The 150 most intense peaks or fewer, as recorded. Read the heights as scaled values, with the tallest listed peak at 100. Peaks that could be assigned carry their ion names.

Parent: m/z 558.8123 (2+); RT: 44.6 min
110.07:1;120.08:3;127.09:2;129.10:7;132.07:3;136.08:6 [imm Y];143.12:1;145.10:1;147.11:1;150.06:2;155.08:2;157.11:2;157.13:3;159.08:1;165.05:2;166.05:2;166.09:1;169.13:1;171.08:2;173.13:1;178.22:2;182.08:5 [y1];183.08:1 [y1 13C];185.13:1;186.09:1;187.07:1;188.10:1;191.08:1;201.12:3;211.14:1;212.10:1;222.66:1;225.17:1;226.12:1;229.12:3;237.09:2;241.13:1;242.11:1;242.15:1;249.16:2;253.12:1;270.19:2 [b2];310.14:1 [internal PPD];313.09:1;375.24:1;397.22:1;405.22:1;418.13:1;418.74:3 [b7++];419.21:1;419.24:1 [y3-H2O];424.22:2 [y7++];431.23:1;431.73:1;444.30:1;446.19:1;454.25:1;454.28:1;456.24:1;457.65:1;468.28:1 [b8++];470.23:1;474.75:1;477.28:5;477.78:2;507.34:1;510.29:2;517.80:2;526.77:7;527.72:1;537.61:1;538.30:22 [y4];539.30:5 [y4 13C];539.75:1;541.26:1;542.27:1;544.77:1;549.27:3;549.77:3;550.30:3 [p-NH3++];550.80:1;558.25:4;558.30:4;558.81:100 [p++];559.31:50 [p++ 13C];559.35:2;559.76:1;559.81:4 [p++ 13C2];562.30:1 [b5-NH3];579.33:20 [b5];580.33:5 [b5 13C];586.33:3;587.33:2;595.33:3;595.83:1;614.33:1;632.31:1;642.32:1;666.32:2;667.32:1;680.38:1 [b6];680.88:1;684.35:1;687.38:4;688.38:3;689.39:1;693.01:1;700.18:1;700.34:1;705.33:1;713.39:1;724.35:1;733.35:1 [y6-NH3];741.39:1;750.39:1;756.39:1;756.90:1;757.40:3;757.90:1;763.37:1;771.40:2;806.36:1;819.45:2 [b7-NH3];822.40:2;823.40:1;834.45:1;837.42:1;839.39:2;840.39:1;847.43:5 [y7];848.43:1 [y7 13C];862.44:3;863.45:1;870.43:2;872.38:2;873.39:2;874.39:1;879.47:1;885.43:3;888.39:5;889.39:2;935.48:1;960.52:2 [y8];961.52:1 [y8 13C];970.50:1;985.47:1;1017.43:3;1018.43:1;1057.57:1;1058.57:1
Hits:
- RLPPDTRVY [very high]
Mods: none
Calculated mass: 1115.6087 Da
Mass error: +1.2 ppm
Bonds covered: 6 of 8
From protein: Hydroxyacylglutathione hydrolase, mitochondrial (HAGH, Q16775)
Protein's organism: Homo sapiens
Neutral mass: 1115.610 Da

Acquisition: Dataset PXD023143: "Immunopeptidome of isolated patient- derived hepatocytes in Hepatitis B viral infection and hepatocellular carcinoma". Species of origin: Homo sapiens. Sample details: extract: HLA-I bound peptides (immunoprecipitation). These are peptides measured without any protease digest. Acquisition details: instrument Orbitrap Fusion Lumos, fragmentation HCD.